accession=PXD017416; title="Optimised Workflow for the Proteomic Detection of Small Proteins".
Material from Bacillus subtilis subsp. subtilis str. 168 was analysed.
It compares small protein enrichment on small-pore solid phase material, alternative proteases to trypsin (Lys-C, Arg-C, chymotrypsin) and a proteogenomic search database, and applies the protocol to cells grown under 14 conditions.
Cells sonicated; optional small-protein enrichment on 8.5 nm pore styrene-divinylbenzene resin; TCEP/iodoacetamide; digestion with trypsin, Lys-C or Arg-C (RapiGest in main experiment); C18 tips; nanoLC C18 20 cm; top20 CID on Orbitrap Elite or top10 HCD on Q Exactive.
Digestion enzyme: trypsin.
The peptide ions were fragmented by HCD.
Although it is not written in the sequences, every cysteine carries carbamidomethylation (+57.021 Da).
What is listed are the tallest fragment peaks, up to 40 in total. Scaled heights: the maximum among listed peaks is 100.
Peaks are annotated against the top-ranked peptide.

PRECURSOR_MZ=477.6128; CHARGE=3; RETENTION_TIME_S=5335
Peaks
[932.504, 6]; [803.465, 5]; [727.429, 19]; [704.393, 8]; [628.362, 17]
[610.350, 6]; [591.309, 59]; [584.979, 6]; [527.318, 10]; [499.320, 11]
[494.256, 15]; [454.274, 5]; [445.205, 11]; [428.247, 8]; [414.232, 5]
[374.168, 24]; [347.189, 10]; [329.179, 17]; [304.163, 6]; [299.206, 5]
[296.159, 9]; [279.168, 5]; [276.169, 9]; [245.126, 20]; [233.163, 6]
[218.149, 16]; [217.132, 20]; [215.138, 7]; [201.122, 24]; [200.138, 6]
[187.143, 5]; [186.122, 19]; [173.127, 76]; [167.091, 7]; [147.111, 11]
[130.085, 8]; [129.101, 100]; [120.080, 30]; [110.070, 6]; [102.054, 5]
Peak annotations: 102.054 [imm. E], 120.080 [imm. F], 129.101 [y1-H2O+], 130.085 [y1-NH3+], 147.111 [y1+], 173.127 [a2+], 186.122 [internal GK], 200.138 [y2-H2O+], 201.122 [b2+], 217.132 [internal PF-CO], 218.149 [y2+], 245.126 [internal PF], 296.159 [y5++], 299.206 [internal IGK], 329.179 [y3-H2O+], 347.189 [y3+], 374.168 [internal PFE], 414.232 [internal GKEV], 428.247 [internal IGKE], 445.205 [internal PFEA], 494.256 [y4+], 499.320 [b5+], 591.309 [y5+], 610.350 [b6-H2O+], 628.362 [b6+], 704.393 [y6+], 727.429 [b7+], 803.465 [y7+], 932.504 [y8+]
Call: SLIGKEVLPFEAK
Certainty: almost certain, 99%
PTMs: none | Formula: C67H111N15O19 | Error: -1.0 ppm | Source protein: Alkyl hydroperoxide reductase C (ahpC, P80239) | Neutral mass: 1429.817 Da